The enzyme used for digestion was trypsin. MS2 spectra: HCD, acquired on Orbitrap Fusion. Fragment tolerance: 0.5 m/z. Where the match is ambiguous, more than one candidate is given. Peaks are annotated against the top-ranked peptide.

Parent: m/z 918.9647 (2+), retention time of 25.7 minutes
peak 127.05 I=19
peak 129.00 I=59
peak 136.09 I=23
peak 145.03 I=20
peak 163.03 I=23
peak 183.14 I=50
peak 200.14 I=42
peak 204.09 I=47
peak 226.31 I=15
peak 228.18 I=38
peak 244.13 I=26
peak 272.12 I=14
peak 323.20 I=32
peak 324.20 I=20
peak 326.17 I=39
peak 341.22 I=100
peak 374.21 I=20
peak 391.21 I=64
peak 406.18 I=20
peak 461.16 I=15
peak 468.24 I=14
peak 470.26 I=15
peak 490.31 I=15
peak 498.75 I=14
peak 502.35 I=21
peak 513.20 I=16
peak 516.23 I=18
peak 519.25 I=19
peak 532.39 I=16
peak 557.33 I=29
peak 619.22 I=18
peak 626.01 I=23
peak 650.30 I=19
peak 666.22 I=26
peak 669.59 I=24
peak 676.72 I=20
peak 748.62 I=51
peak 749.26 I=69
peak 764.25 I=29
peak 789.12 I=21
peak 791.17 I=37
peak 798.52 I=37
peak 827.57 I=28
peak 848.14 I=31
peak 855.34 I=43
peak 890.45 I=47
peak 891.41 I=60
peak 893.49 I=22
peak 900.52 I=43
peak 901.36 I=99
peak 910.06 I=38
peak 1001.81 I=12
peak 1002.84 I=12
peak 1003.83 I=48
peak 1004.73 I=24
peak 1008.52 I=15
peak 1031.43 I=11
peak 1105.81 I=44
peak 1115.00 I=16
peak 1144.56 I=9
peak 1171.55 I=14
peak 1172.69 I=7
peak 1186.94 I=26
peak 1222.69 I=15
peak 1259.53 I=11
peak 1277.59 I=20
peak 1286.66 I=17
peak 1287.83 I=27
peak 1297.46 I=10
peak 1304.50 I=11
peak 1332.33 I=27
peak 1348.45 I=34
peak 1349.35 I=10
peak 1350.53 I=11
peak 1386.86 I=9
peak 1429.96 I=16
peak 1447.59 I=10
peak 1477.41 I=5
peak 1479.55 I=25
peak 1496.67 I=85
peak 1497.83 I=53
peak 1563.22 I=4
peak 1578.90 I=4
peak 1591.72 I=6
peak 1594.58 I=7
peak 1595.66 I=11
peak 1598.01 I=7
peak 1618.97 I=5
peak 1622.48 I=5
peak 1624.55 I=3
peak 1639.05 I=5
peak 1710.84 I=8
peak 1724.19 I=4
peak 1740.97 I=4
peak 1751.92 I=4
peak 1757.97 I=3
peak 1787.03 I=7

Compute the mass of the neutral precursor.
Result 1835.915 Da; calc: (m/z − 1.00728) × 2.

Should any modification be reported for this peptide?
No.

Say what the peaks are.
y4 406.18
y7 764.25
y9 1008.52
y10 1171.55
y13 1496.67
y13 2+ 749.26
y14 1595.66
y14 2+ 798.52
y15 2+ 855.34
b3 341.22
b6 666.22
y1-H2O 129.00
y2-H2O 200.14
y5-H2O 516.23
y14-NH3 1578.90
b3-H2O 323.20
a14 1591.72
y11 or b11-NH3 1286.66
parent-H2O 2+ 910.06
immonium Y 136.09
y10 M+1 1172.69
y13 M+1 1497.83

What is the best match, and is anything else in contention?
  KLVPLDYEDDDKTSAK	0.99

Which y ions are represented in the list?
y4, y7, y9, y10, y13, y14 and y15.

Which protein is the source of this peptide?
RNA-binding protein 25 (rbm25.S, Q08B25), residues 682 to 697.